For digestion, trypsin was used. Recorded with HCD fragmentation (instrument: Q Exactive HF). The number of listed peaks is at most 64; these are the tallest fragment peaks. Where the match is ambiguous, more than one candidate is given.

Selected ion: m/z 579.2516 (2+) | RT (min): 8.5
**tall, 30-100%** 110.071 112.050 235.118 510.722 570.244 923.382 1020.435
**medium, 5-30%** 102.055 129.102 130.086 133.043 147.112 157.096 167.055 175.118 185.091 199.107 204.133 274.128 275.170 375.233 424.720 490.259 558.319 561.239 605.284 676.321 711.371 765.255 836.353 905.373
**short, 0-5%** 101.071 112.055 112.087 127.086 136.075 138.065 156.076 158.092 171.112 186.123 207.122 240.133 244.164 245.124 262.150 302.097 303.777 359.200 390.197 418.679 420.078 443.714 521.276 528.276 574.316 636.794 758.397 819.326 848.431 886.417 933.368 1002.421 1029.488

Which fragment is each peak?
y(1) +R at 175.118 | y(2) +S at 262.150 | y(3) +I at 375.233 | y(4) +D at 490.259 | y(5) +D at 605.284 | y(6) +A at 676.321 | y(7) +C[Carbamidomethyl] at 836.353 | y(7)^2+ at 418.679 | y(8) +S at 923.382 | y(9) +P at 1020.435 | y(9)^2+ at 510.722 | b(2) +HP at 235.118 | y(1)-NH3 at 158.092 | y(2)-NH3 at 245.124 | y(7)-NH3 at 819.326 | y(8)-H2O at 905.373 | y(9)-H2O at 1002.421 | b(7)-H2O at 765.255 | a(2) at 207.122 | prec-H2O^2+ at 570.244 | internal PS-CO at 157.096 | internal PS at 185.091 | internal ADD at 302.097 | imm. H at 110.071 | imm. R-NH3 at 112.087 | imm. C(cam) at 133.043

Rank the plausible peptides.
HPSC[Carbamidomethyl]ADDISR
Confidence: secure, 99%

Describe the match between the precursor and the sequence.
Calculated m/z 579.2538 implies an error of -3.9 ppm.

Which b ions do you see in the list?
b2.

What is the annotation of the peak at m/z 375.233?
m/z 375.233 corresponds to y(3), i.e. the last 3 residues (ISR), charge 1+.